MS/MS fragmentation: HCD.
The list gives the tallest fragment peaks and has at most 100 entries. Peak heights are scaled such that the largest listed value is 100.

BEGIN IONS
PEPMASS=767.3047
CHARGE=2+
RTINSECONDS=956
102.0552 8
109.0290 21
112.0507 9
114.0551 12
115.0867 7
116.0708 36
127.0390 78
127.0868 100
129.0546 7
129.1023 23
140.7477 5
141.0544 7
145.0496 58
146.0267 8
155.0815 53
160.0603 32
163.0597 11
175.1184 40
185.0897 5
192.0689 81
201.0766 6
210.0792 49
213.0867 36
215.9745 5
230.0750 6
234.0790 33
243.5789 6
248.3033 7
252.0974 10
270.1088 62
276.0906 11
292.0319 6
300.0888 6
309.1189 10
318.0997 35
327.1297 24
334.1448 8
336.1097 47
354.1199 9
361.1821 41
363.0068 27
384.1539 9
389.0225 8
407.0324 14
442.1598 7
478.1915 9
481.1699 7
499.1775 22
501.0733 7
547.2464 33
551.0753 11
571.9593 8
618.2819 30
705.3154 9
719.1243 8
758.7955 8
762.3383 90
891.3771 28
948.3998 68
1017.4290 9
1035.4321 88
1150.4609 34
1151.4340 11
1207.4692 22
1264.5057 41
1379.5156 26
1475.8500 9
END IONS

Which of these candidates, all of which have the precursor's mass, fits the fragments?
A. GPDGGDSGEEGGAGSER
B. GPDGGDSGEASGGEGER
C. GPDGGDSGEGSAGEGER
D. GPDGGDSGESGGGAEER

C
Matched b and y ion counts: 14 for A, 16 for B, 18 for C and 15 for D.

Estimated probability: 99%
Fragment matches: 127.0868 [a2] | 762.3383 [y8] | 1035.4321 [y11] | 948.3998 [y10] | 270.1088 [b3] | 155.0815 [b2] | 361.1821 [y3] | 1264.5057 [y14] | 175.1184 [y1] | 213.0867 [internal-PD] | 1150.4609 [y12] | 547.2464 [y5] | 618.2819 [y6] | 891.3771 [y9] | 1379.5156 [y15] | 327.1297 [b4] | 1207.4692 [y13] | 499.1775 [b6] | 252.0974 [b3-H2O] | 309.1189 [b4-H2O] | 1017.4290 [y11-H2O] | 705.3154 [y7] | 384.1539 [b5] | 758.7955 [p-NH3++] | 102.0552 [immonium E] | 481.1699 [b6-H2O] | 442.1598 [internal-PDGGD] | 230.0750 [internal-DGG] | 185.0897 [internal-PD-CO]